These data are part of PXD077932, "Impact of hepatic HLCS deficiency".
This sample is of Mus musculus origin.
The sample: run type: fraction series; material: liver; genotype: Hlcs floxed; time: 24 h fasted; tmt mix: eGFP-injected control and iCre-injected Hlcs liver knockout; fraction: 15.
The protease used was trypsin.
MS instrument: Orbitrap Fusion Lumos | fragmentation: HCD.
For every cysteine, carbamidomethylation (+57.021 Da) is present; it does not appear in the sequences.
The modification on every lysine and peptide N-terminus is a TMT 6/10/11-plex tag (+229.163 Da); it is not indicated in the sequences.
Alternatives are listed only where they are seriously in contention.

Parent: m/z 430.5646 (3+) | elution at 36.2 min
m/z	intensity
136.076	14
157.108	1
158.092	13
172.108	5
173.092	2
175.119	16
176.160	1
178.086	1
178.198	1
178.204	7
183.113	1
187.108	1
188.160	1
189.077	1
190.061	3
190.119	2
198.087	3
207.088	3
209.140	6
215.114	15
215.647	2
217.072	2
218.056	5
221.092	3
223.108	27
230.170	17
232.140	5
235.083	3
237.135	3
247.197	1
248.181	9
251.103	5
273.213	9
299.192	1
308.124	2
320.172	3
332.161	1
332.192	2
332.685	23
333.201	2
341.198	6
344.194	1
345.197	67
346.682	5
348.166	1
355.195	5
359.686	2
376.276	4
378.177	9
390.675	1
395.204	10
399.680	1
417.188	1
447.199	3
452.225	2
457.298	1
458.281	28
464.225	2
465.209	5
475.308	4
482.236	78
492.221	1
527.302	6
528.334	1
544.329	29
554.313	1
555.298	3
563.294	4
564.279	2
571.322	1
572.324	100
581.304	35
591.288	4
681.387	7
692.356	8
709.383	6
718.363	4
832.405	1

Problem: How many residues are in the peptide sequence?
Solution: 9 residues long.

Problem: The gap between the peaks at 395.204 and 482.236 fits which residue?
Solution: The two peaks differ by 87.032; this matches serine (S), residue mass 87.032.

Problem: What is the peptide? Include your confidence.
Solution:
1) N(+0.98)LNHVSYGR, probability 99%

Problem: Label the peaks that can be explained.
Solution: 136.076 imm(Y) | 157.108 y1-H2O | 158.092 y1-NH3 | 175.119 y1 | 187.108 internal VS | 209.140 internal HV-CO | 215.114 y2-NH3 | 221.092 internal YG | 223.108 internal SY-CO | 230.170 tag ion | 232.140 y2 | 237.135 internal HV | 251.103 internal SY | 308.124 internal SYG | 345.197 b1 | 346.682 b4-NH3^2 | 355.195 b4^2 | 359.686 y6^2 | 378.177 y3-NH3 | 395.204 y3 | 458.281 b2 | 464.225 y4-H2O | 465.209 y4-NH3 | 482.236 y4 | 544.329 a3 | 554.313 b3-H2O | 555.298 b3-NH3 | 563.294 y5-H2O | 564.279 y5-NH3 | 572.324 b3 | 581.304 y5 | 681.387 a4 | 692.356 b4-NH3 | 709.383 b4 | 718.363 y6 | 832.405 y7

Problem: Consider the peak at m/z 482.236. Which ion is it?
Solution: Peak at m/z 482.236, assigned y4: the last 4 residues (SYGR), charge 1+.

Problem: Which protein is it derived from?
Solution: Glutamate dehydrogenase 1, mitochondrial (Glud1, P26443), residues 445 to 453.

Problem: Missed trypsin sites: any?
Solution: Zero.